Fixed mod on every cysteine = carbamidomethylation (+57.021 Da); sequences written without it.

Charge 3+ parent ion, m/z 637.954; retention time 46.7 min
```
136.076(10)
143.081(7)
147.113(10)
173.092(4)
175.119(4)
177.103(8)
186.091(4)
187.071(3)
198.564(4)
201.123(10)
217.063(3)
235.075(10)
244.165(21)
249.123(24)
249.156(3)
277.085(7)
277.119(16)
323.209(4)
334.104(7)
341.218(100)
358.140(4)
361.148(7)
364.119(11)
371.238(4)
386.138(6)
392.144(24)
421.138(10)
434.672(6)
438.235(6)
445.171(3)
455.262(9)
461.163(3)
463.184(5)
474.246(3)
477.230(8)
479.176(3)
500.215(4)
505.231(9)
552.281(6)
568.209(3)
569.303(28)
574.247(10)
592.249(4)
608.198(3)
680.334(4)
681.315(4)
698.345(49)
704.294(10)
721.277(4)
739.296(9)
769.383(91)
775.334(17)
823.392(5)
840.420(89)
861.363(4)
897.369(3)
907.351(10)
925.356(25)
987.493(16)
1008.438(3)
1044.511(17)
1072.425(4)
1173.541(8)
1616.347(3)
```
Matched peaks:
y1	147.113
y2	244.165
y3	341.218
y4	455.262
y5	569.303
y6	698.345
y7	769.383
y8	840.420
y9	987.493
y10	1044.511
y11	1173.541
b2	277.119
b3	392.144
b4	505.231
b6	739.296
b8	925.356
b9	1072.425
y3-H2O	323.209
y4-NH3	438.235
y5-NH3	552.281
y6-H2O	680.334
y6-NH3	681.315
y8-NH3	823.392
b5-H2O	574.247
b6-H2O	721.277
b8-CH4SO	861.363
b8-H2O	907.351
a2	249.123
a8	897.369
int(AA)	143.081
int(EG)	187.071
int(IS)	201.123
int(SM(+15.99)-H2O)	217.063
int(SM(+15.99))	235.075
int(M(+15.99)E)	277.085
int(M(+15.99)EG)	334.104
int(SM(+15.99)E)	364.119
int(SM(+15.99)EG)	421.138
int(DISM(+15.99))	463.184
Best match: FEDISM(+15.99)EGFAAENNPPK
Chance of being right: 99%
Elemental formula: C83H122N20O30S | Share of listed intensity explained: 84% | Bonds covered: 14 of 16 | Protein match: Serine/threonine-protein kinase TOR (SMACR_03322, A0A8S8ZXT6) | Residues: 1116-1132 | Precursor neutral mass: 1910.840 Da | Residues the ladder does not order: F1-E2, S5-M6

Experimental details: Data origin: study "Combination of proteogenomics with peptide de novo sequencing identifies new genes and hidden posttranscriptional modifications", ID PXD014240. Biological source: Sordaria macrospora. Sample conditions: strain: R19027 (wild type); genotype: wild type; genome: PRJNA391581; material: mycelium; time: 7 days; medium: BMM liquid medium; method: trypsin digestion, pH 8. Digestion protease: trypsin.